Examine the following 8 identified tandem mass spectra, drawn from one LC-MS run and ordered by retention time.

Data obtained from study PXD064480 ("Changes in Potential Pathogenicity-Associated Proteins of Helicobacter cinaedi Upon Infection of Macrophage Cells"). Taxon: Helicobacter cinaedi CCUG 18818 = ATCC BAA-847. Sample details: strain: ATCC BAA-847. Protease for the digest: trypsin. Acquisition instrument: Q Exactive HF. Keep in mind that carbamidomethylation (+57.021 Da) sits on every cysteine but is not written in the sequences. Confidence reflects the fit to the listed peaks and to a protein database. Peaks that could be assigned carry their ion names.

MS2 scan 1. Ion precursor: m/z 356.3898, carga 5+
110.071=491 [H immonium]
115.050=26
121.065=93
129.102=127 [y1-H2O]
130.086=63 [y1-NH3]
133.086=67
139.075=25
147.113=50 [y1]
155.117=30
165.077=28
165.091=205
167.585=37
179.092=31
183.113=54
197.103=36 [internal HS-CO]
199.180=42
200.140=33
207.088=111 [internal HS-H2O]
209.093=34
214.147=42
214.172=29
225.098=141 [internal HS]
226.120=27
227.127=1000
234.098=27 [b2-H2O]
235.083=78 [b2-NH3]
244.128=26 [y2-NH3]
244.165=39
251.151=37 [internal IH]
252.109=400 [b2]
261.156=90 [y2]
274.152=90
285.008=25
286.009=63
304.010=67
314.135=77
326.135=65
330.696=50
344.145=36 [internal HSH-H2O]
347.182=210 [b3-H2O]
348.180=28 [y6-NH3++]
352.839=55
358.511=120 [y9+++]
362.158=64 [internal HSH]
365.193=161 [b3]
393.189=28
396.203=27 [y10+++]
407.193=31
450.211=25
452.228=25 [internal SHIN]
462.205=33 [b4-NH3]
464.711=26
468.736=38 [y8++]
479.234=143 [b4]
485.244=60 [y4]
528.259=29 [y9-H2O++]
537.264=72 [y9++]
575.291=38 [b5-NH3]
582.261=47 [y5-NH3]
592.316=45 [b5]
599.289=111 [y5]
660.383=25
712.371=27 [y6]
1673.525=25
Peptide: HNLNLIHSHINSHNK, confident
Mods: none; Formula: C76H120N28O22; Mass error: -0.3 ppm; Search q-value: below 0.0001; Residues the ladder does not order: H1-N2, S8-H9, S12-H13

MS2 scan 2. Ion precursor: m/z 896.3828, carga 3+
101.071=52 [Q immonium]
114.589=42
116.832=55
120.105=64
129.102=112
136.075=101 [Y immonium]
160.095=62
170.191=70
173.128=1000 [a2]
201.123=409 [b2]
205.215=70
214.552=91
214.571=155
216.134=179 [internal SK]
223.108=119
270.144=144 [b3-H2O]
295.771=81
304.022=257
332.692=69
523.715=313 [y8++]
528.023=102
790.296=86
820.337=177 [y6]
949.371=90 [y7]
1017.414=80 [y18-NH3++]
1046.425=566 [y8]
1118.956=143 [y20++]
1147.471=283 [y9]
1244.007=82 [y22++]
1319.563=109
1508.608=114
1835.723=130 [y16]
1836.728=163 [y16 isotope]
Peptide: TVSYGESKPACTSGDTPECNQENR, probable
Mods: only the fixed ones; Formula: C106H167N33O45S2; Mass error: +1.1 ppm; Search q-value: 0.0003; Residues the ladder does not order: T1-V2, S3-Y4, G5-K8, P9-D15, C19-R24

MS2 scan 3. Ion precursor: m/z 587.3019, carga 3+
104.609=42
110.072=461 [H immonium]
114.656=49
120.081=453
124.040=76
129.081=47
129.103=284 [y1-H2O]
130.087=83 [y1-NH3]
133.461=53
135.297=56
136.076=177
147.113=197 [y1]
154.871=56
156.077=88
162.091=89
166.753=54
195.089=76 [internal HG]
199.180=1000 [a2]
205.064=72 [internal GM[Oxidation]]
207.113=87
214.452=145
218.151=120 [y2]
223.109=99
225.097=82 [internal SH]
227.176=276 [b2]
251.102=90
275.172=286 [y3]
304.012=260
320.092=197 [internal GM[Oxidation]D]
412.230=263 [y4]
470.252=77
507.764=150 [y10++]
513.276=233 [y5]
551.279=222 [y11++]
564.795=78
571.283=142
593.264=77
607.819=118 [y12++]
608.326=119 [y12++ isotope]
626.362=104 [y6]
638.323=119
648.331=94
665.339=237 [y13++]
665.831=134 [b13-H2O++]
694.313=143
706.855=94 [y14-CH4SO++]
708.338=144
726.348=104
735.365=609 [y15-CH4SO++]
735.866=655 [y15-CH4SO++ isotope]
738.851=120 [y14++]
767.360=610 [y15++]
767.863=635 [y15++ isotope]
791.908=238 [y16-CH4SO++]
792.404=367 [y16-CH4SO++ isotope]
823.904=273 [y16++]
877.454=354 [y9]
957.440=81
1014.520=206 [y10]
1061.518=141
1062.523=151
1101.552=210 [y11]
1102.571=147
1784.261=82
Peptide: ILGM[Oxidation]DLSHGGHLTHGAK, confident
Mods: oxidation on M4; Formula: C75H122N24O23S; Mass error: +0.2 ppm; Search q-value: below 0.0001; Residues the ladder does not order: G9-H11

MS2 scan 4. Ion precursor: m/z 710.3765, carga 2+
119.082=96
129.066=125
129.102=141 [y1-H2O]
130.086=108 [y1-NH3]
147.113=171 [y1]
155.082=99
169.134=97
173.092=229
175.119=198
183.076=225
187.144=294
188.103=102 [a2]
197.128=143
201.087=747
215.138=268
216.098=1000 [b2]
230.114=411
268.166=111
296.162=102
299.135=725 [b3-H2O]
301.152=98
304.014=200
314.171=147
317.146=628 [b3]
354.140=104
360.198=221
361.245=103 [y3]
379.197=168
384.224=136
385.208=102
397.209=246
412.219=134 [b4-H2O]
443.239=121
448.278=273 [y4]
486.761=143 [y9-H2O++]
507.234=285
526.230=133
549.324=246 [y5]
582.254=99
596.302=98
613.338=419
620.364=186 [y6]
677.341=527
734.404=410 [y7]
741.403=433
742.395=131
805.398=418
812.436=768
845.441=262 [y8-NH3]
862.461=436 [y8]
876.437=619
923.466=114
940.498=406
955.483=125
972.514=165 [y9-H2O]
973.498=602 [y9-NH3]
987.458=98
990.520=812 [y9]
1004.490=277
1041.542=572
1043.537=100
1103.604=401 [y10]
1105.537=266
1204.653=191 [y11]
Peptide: TNTIQQNATSTLK, confident
Mods: none; Formula: C58H102N18O23; Mass error: +1.4 ppm; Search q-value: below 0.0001; Residues the ladder does not order: T1-N2, T11-L12
Further peaks fit a co-eluting peptide: EAITQAQGIM[Oxidation]GQR (2+), giving y1 (175.119), b2 (201.087), b3 (314.171), y3 (360.198), y4 (507.234), y6 (677.341), y7 (805.398), y8 (876.437), y9 (1004.490), y10 (1105.537)

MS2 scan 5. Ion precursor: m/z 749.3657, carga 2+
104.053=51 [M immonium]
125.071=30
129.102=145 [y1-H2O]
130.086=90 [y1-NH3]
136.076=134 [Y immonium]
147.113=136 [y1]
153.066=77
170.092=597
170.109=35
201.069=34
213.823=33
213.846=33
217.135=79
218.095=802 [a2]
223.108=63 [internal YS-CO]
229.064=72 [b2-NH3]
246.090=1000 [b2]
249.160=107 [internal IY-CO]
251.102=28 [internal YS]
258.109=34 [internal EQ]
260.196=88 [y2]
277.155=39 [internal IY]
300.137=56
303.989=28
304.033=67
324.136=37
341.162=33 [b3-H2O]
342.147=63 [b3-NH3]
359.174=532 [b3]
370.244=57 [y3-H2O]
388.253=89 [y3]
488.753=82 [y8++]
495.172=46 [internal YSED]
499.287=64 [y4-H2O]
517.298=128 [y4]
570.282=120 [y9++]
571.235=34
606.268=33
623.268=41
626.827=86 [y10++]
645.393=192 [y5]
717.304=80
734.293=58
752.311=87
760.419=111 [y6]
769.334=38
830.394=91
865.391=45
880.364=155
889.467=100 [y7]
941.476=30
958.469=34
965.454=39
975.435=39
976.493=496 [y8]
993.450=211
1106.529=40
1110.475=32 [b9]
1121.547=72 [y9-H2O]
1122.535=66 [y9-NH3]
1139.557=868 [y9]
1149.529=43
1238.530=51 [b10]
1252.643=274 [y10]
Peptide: NMIYSEDKEQIK, confident
Mods: none; Formula: C64H104N16O23S; Mass error: -0.8 ppm; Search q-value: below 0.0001; Residues the ladder does not order: N1-M2

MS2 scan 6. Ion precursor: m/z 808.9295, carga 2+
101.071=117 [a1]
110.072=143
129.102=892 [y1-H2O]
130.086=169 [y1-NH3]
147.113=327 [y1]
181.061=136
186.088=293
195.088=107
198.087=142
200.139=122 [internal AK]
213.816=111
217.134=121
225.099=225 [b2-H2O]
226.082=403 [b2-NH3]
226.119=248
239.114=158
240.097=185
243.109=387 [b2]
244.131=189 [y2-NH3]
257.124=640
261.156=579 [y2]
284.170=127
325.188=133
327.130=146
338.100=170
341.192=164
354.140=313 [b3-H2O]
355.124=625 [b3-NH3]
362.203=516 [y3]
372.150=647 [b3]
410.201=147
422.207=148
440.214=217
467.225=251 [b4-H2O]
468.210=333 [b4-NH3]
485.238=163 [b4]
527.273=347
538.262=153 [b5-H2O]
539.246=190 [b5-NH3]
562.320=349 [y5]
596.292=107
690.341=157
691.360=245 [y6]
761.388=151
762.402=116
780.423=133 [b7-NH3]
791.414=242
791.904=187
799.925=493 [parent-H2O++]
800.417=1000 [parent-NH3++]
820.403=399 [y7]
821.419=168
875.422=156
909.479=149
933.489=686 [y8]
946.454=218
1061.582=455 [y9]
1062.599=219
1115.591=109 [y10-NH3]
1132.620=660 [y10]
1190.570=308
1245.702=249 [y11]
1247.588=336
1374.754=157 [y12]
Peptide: QNEIAKLEESLTNK, confident
Mods: none; Formula: C68H117N19O26; Mass error: +1.7 ppm; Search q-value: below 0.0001; Residues the ladder does not order: Q1-N2, S10-L11
Further peaks fit a co-eluting peptide: QGALGPFANAYWGHK (2+), giving b2 (186.088), b3 (257.124), y2 (284.170), y3 (341.192), y4 (527.273), y8 (946.454), y10 (1190.570), y11 (1247.588)

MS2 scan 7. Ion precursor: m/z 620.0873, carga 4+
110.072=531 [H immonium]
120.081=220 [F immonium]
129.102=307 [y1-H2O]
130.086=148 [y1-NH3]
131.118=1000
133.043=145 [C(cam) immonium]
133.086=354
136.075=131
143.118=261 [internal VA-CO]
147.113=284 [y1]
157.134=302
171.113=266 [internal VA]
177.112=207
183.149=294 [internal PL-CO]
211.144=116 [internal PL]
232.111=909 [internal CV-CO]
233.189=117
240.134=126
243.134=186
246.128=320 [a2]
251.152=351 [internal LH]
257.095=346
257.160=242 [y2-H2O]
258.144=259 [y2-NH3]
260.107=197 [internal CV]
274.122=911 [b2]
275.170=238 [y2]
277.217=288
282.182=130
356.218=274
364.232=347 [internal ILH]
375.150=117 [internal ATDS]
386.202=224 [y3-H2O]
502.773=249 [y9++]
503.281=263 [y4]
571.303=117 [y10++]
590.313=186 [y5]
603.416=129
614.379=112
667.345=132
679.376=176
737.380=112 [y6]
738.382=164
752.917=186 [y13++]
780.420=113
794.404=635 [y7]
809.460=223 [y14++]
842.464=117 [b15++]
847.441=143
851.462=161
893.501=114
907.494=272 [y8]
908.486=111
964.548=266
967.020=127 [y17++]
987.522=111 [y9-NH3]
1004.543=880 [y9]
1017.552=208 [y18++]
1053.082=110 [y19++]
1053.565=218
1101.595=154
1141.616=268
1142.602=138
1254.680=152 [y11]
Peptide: LCVATDSILHLIHPLGFSVEQK, confident
Mods: only the fixed ones; Formula: C112H181N29O32S; Mass error: +2.1 ppm; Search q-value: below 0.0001; Residues the ladder does not order: L1-C2, D6-I8, H10-L11, V19-E20

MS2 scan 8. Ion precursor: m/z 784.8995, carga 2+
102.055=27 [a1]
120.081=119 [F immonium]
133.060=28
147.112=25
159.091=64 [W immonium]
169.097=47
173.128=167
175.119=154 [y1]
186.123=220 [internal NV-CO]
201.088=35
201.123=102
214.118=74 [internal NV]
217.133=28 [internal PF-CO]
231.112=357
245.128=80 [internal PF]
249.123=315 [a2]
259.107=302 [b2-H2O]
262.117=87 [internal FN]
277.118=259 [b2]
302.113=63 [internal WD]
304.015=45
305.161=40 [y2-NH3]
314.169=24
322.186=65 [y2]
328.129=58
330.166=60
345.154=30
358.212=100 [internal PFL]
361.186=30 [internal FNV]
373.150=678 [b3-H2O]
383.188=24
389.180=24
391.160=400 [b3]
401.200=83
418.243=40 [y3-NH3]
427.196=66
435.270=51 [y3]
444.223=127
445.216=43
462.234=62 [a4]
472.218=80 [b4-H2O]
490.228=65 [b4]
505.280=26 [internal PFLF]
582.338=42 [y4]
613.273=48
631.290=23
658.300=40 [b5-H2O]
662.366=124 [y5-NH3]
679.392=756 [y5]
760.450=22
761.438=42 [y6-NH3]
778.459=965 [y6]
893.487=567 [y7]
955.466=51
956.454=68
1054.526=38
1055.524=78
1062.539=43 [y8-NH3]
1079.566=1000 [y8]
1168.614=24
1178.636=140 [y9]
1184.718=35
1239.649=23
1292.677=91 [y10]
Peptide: EFNVWDVPFLFR, confident
Mods: none; Formula: C78H105N17O18; Mass error: +1.3 ppm; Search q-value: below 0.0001; Residues the ladder does not order: E1-F2